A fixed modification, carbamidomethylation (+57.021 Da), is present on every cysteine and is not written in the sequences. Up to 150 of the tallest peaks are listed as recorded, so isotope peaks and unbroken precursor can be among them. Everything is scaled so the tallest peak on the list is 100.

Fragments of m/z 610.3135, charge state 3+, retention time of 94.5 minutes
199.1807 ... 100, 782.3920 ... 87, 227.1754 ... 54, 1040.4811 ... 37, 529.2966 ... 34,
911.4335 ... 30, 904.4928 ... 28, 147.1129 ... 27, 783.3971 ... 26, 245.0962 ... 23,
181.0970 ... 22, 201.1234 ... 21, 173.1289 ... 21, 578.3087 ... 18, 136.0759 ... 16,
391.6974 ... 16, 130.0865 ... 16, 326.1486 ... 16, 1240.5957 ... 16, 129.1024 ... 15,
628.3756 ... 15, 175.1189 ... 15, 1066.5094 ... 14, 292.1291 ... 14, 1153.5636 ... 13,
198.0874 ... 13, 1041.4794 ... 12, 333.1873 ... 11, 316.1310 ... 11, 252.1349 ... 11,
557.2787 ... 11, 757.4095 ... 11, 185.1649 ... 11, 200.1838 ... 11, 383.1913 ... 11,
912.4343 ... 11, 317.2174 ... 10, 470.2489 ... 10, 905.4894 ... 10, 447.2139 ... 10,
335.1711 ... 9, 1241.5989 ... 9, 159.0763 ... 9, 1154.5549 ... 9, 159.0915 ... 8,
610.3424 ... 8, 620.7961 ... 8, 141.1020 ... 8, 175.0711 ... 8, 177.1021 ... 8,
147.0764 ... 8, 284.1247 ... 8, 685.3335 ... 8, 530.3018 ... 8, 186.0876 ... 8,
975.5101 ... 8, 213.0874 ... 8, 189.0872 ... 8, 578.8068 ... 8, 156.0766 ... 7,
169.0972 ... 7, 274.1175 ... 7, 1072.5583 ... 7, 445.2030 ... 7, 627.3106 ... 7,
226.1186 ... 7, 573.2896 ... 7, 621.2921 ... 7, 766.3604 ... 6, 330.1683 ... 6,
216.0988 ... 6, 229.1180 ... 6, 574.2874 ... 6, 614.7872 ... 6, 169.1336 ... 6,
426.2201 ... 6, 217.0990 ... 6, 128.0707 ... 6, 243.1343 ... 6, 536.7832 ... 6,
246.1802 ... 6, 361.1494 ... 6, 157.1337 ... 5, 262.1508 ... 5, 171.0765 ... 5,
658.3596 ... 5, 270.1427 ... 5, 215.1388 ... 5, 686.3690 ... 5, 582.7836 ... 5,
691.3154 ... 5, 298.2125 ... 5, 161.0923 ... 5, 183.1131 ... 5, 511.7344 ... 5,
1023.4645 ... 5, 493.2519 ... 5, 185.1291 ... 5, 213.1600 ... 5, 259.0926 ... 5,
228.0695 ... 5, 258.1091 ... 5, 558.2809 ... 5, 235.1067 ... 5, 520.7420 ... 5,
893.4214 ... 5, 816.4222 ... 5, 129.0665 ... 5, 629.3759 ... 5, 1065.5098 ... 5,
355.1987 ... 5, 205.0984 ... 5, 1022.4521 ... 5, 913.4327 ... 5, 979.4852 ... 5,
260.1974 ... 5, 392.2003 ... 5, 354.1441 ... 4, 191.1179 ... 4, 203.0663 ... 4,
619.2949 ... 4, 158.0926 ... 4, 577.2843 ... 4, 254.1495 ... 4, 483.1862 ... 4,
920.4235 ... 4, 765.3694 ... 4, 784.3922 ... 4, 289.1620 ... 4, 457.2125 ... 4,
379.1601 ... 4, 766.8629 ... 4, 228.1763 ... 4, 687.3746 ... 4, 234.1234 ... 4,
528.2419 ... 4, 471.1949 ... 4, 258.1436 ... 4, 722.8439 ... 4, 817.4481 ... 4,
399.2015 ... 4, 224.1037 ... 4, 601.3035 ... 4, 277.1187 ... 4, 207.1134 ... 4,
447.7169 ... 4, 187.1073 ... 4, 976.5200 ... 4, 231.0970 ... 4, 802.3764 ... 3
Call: LLASGFSLEEPQSHASR
Assignment confidence: 99%
Explained intensity: 53%; Bonds covered: 14 of 16; Neutral mass: 1827.919 Da; Stretches of unproven order: G5-F6
Ion assignments:
- 199.1807: a2
- 782.3920: y7
- 227.1754: b2
- 1040.4811: y9
- 911.4335: y8
- 783.3971: y7 iso1
- 201.1234: SL internal
- 173.1289: SL-CO internal
- 391.6974: y7²⁺
- 1240.5957: y11
- 175.1189: y1
- 292.1291: SGF internal
- 1153.5636: y10
- 198.0874: QS-H2O internal
- 1041.4794: y9 iso1
- 333.1873: y3
- 557.2787: y5
- 200.1838: a2 iso1
- 383.1913: y7-NH3²⁺
- 912.4343: y8 iso1
- 470.2489: y4
- 447.2139: y8-H2O²⁺
- 1241.5989: y11 iso1
- 159.0763: AS internal
- 620.7961: y11²⁺
- 177.1021: GF-CO internal
- 685.3335: y6
- 274.1175: SGF-H2O internal
- 226.1186: PQ internal
- 621.2921: y11²⁺ iso1
- 766.3604: y14²⁺
- 330.1683: SLE internal
- 216.0988: QS internal
- 217.0990: FS-H2O internal
- 243.1343: LE internal
- 157.1337: LA-CO internal
- 262.1508: y2
- 658.3596: b7-H2O
- 270.1427: y5-H2O²⁺
- 215.1388: LE-CO internal
- 298.2125: b3
- 183.1131: SL-H2O internal
- 511.7344: y9-H2O²⁺
- 1023.4645: y9-H2O iso1
- 185.1291: LA internal
- 259.0926: EE internal
- 558.2809: y5 iso1
- 235.1067: FS internal
- 520.7420: y9²⁺
- 893.4214: y8-H2O
- 205.0984: GF internal
- 1022.4521: y9-H2O
- 913.4327: y8 iso2
- 392.2003: y7²⁺ iso1
- 158.0926: y1-NH3
- 577.2843: y10²⁺
- 765.3694: y7-NH3
- 379.1601: SGFS internal
- 766.8629: y14²⁺ iso1
- 228.1763: b2 iso1
- 722.8439: y13²⁺
- 207.1134: FS-CO internal
- 447.7169: y8-H2O²⁺ iso1
- 231.0970: EE-CO internal

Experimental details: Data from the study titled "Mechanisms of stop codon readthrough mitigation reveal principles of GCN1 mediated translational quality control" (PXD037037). The study covers Caenorhabditis elegans and Homo sapiens. For digestion, trypsin was used. MS2 spectra: HCD, acquired on Q Exactive HF.